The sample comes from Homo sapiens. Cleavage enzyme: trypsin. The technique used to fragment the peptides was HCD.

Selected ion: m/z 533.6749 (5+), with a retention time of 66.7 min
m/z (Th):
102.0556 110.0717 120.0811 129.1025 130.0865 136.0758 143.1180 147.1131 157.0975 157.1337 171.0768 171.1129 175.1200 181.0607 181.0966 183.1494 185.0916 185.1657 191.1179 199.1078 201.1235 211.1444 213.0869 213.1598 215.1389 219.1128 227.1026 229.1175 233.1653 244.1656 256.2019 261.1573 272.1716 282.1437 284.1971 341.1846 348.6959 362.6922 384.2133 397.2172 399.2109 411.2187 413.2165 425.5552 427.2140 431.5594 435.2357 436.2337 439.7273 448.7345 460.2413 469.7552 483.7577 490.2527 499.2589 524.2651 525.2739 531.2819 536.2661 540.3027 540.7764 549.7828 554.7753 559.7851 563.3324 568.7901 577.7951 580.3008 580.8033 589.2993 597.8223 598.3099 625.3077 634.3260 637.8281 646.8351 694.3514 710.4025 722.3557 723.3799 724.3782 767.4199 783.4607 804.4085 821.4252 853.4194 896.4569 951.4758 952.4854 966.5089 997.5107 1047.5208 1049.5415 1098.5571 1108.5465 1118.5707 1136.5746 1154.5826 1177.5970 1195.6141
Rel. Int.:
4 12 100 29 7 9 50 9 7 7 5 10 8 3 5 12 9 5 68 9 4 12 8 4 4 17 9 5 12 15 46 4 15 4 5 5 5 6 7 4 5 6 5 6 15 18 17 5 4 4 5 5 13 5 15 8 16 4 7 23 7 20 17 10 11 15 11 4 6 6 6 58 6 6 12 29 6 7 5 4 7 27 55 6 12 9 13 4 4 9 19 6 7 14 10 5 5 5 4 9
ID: AFPDKFHVELTSPPTTEGFKYPR (confidence 99%)
PTMs: none
Formula: C125H182N30O35
Precursor error: -0.1 ppm
Explained intensity: 53%
Backbone bonds with an ion: 13 of 22
Protein's organism: Homo sapiens
Order taken from the database: A1-F2, P3-E9, L10-S12
Assignments: {"immonium E": 102.06, "immonium H": 110.07, "immonium F": 120.08, "immonium Y": 136.08, "int(SP-CO)": 157.10, "int(PT-CO)": 171.11, "y1": 175.12, "int(PT-H2O)": 181.10, "int(SP)": 185.09, "a2": 191.12, "int(PT)": 199.11, "int(VE-CO)": 201.12, "int(PD)": 213.09, "int(LT)": 215.14, "b2": 219.11, "int(VE)": 229.12, "y2": 272.17, "int(SPP)": 282.14, "int(PDK)": 341.18, "y6++": 384.21, "y10+++": 399.21, "y11+++": 431.56, "y3": 435.24, "y7-H2O++": 439.73, "y7++": 448.73, "y8-H2O++": 490.25, "y8++": 499.26, "b9++": 536.27, "y9-H2O++": 540.78, "y9++": 549.78, "y4": 563.33, "y10-H2O++": 589.30, "y10++": 598.31, "int(PDKFH)": 625.31, "b11-H2O++": 634.33, "y11-H2O++": 637.83, "y11++": 646.84, "y5": 710.40, "int(PDKFHV)": 724.38, "y6": 767.42, "y15-NH3++": 853.42, "y7": 896.46, "y8": 997.51, "y9": 1098.56, "y10-H2O": 1177.60, "y10": 1195.61}